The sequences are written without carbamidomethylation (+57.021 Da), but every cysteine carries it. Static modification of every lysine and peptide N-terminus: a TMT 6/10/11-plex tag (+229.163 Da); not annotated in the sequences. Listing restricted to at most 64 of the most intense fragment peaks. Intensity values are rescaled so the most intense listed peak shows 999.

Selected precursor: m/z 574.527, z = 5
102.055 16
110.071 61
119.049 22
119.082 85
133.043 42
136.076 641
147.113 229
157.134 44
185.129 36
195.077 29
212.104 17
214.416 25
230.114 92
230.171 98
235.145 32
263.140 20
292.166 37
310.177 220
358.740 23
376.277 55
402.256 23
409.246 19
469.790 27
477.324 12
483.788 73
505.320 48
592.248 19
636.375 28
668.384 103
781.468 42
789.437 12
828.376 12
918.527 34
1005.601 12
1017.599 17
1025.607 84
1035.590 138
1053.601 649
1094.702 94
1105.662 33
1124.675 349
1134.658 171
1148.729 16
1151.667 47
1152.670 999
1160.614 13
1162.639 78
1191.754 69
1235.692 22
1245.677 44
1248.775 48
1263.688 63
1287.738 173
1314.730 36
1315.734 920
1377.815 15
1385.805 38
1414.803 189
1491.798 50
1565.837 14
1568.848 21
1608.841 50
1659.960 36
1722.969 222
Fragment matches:
m/z 376.28: y1
m/z 477.32: y2
m/z 1094.70: y5
m/z 1191.75: y6
m/z 1248.78: y7
m/z 1377.82: y8
m/z 1162.64: b6
m/z 1263.69: b7
m/z 1491.80: b9
m/z 1245.68: b7-H2O
m/z 1235.69: a7
m/z 102.06: imm E
m/z 136.08: imm Y
m/z 230.17: tag ion
Plausible peptides:
1. ETKSEETLDEGPPKYTK (very strong)
Modifications: only the fixed ones; Theoretical neutral mass: 2867.5939 Da; Matched intensity: 19%; Cleavages seen: 8 of 16; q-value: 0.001; From protein: Peptidyl-prolyl cis-trans isomerase FKBP3 (FKBP3, Q00688)

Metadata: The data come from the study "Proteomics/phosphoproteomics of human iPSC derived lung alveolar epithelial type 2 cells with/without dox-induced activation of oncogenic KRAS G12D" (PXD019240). The sample derives from Homo sapiens. Sample details: strain: iPSC line with NKX2-1 GFP and SFTPC tdTomato reporters; material: iPSC-derived alveolar epithelial type 2 cells; genotype: doxycycline-inducible KRAS G12D in AAVS1; extract: whole proteome; tmt mix: doxycycline vs vehicle. Digestion protease: trypsin. The mass spectrometer was Q Exactive HF-X. The software merged each recognised isotope cluster into one peak at charge 1.